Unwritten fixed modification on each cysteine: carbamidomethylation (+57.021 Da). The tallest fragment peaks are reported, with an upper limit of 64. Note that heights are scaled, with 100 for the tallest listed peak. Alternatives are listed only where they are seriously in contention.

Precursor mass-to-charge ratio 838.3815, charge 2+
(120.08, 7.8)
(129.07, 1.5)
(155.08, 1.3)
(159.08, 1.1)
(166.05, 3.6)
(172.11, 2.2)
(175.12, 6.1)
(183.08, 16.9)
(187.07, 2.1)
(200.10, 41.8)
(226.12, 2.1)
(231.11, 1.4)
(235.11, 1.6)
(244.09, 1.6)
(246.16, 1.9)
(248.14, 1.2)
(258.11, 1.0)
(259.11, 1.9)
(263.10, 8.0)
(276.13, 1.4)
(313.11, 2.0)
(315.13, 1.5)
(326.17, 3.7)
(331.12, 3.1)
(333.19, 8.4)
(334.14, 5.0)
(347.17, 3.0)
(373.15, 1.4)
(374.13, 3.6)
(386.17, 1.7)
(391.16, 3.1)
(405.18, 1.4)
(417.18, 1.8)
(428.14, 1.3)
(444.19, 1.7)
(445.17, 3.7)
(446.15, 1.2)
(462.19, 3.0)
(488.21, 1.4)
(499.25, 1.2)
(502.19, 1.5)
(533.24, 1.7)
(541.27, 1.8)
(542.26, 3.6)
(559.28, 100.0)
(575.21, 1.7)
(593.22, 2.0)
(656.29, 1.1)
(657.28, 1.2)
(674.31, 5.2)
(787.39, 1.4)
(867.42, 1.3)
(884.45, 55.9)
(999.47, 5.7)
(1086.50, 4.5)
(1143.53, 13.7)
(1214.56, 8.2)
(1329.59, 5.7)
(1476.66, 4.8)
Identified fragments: 120.08: imm(F), 129.07: internal-AG, 159.08: internal-SA, 172.11: a2, 175.12: y1, 183.08: b2-NH3, 187.07: internal-DA, 200.10: b2, 235.11: internal-FD-CO, 244.09: internal-DAG, 246.16: y2, 248.14: internal-QF-CO, 263.10: internal-FD, 276.13: internal-QF, 326.17: internal-DPL, 331.12: internal-DAGS, 333.19: y3, 334.14: internal-FDA, 347.17: b3, 391.16: internal-QFD, 444.19: b4-H2O, 445.17: b4-NH3, 462.19: b4, 533.24: b5, 541.27: y5-H2O, 542.26: y5-NH3, 559.28: y5, 657.28: y6-NH3, 674.31: y6, 787.39: y7, 867.42: y8-NH3, 884.45: y8, 999.47: y9, 1086.50: y10, 1143.53: y11, 1214.56: y12, 1329.59: y13, 1476.66: y14
Leading candidate: AQFDAGSDPLDPESAR, secure
Modified residues: none; Molecular formula: C70H106N20O28; Monoisotopic mass: 1674.7485 Da; Matched intensity: 91%; Organism: Spodoptera frugiperda; Residues whose order the peaks leave open: A1-Q2, P12-E13

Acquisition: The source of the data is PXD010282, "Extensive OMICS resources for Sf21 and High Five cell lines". Organisms in this study: Spodoptera frugiperda and Trichoplusia ni. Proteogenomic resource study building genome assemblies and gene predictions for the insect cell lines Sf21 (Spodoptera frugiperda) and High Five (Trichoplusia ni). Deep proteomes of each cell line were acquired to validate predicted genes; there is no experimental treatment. The digesting enzyme was trypsin. The software merged each recognised isotope cluster into one peak at charge 1.